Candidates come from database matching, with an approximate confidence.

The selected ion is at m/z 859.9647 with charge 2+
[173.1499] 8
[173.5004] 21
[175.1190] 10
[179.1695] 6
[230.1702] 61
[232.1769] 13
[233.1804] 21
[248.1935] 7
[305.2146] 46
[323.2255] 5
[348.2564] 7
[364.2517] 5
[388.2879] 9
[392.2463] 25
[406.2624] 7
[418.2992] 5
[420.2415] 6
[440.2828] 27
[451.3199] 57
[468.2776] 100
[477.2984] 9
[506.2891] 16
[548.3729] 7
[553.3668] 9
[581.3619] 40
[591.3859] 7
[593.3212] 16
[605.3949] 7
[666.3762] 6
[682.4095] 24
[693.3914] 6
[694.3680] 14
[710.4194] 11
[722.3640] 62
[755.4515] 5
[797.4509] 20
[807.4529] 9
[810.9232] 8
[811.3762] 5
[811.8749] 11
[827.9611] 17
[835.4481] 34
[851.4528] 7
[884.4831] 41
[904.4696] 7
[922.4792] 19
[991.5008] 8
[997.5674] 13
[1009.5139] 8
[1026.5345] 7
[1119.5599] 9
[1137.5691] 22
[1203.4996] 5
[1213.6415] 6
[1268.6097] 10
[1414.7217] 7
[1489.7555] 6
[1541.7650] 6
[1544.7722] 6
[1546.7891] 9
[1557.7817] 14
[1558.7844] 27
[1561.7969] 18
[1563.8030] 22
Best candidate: (+304.21)-SNSEISSQMK(+304.21) - 99%
Modified residues: a TMTpro tag on the N-terminus and a TMTpro tag on K10
Formula: C59[13C]14H125N15[15N]4O25S
Monoisotopic mass: 1717.9166 Da
Backbone bonds with an ion: 9 of 9
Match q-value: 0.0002
Taxon: Rattus norvegicus
Neutral mass: 1717.915 Da
Stretches of unproven order: none
Annotation:
[173.1499] 8 unassigned
[173.5004] 21 unassigned
[175.1190] 10 unassigned
[179.1695] 6 unassigned
[230.1702] 61 unassigned
[232.1769] 13 unassigned
[233.1804] 21 unassigned
[248.1935] 7 unassigned
[305.2146] 46 whole tag
[323.2255] 5 unassigned
[348.2564] 7 unassigned
[364.2517] 5 a1
[388.2879] 9 unassigned
[392.2463] 25 b1
[406.2624] 7 unassigned
[418.2992] 5 unassigned
[420.2415] 6 unassigned
[440.2828] 27 unassigned
[451.3199] 57 y1
[468.2776] 100 unassigned
[477.2984] 9 unassigned
[506.2891] 16 b2
[548.3729] 7 unassigned
[553.3668] 9 unassigned
[581.3619] 40 unassigned
[591.3859] 7 unassigned
[593.3212] 16 b3
[605.3949] 7 unassigned
[666.3762] 6 unassigned
[682.4095] 24 unassigned
[693.3914] 6 y3-NH3
[694.3680] 14 a4
[710.4194] 11 y3
[722.3640] 62 b4
[755.4515] 5 unassigned
[797.4509] 20 y4
[807.4529] 9 a5
[810.9232] 8 unassigned
[811.3762] 5 unassigned
[811.8749] 11 unassigned
[827.9611] 17 unassigned
[835.4481] 34 b5
[851.4528] 7 p-NH3 2+
[884.4831] 41 y5
[904.4696] 7 b6-H2O
[922.4792] 19 b6
[991.5008] 8 b7-H2O
[997.5674] 13 y6
[1009.5139] 8 b7
[1026.5345] 7 unassigned
[1119.5599] 9 b8-H2O
[1137.5691] 22 b8
[1203.4996] 5 unassigned
[1213.6415] 6 y8
[1268.6097] 10 b9
[1414.7217] 7 unassigned
[1489.7555] 6 unassigned
[1541.7650] 6 unassigned
[1544.7722] 6 unassigned
[1546.7891] 9 unassigned
[1557.7817] 14 unassigned
[1558.7844] 27 unassigned
[1561.7969] 18 unassigned
[1563.8030] 22 unassigned

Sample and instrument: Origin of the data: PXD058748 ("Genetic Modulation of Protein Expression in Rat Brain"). The biological source of the sample is Rattus norvegicus. Conditions of this sample: material: whole brain. Digestion: trypsin. Acquisition details: instrument Orbitrap Fusion, fragmentation HCD.